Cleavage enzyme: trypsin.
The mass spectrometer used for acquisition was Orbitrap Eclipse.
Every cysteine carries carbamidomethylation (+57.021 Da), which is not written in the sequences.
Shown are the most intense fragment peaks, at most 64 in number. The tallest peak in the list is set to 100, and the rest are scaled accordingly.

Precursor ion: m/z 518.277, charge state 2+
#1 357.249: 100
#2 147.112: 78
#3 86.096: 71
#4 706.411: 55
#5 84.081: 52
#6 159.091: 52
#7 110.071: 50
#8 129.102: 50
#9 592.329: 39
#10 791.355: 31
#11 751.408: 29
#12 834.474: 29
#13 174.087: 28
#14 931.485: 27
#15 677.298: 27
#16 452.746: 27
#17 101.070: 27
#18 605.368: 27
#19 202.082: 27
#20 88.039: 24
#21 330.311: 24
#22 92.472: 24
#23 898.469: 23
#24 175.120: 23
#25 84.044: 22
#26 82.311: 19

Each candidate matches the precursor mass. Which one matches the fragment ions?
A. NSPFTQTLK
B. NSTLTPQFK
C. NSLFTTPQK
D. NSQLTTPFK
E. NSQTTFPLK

Candidate E.

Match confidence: near certain, 99%
Peak identities:
| m/z | ion |
|---|---|
| 147.112 | y1 |
| 357.249 | y3 |
| 605.368 | y5 |
| 706.411 | y6 |
| 834.474 | y7 |
| 202.082 | b2 |
| 129.102 | y1-18 |
| 452.746 | y8-17^2 |
| 174.087 | a2 |
| 84.044 | immonium Q-17 |
| 84.081 | immonium K-17 |
| 86.096 | immonium L/I |
| 101.070 | immonium Q |